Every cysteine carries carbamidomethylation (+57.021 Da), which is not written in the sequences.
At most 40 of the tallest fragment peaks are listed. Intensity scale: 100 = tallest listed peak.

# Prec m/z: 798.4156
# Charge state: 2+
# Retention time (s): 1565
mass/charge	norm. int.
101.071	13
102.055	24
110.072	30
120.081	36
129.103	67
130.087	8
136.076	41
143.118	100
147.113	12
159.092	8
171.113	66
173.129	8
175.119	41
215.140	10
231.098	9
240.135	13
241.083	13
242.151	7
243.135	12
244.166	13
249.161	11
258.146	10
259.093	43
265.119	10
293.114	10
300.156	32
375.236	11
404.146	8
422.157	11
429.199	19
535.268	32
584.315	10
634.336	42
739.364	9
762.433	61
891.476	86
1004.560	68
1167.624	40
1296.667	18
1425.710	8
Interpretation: GLEEYLEKVCSIR
ID confidence: 99%
Other candidates: none found
Modified residues: only the fixed ones | Formula: C69H114N18O23S | Monoisotopic mass: 1594.8025 Da | Mass error: +8.9 ppm | Bond coverage: 10 of 12 | Protein: Sorting nexin-27 (SNX27, Q96L92) | Position in protein: 238-250 | Protein's organism: Homo sapiens | Order not shown by the fragments: G1-L2, S11-I12
Annotation: {"a2": 143.118, "y7": 891.476, "y8": 1004.560, "b2": 171.113, "y6": 762.433, "internal EE": 259.093, "y5": 634.336, "y1": 175.119, "Y immonium": 136.076, "y9": 1167.624, "y4": 535.268, "b3": 300.156, "E immonium": 102.055, "b4": 429.199, "y10": 1296.667, "internal EE-H2O": 241.083, "internal EK-H2O": 240.135, "internal LE": 243.135, "internal EEY": 422.157, "y3": 375.236, "internal EK": 258.146, "internal LE-CO": 215.140, "internal EY": 293.114, "internal EY-CO": 265.119, "y9++": 584.315, "internal EE-CO": 231.098, "y11": 1425.710, "internal EEY-H2O": 404.146}

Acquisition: The sample is from Homo sapiens. Recorded for this sample: clinical group: histologically normal; time: fetal; material: ovary; extract: basic reversed-phase peptide fractionation; method: basic reversed-phase fractionation, LTQ Orbitrap Velos; fraction: 15. Peptides were generated by digestion with trypsin. The experiment used HCD for fragmentation.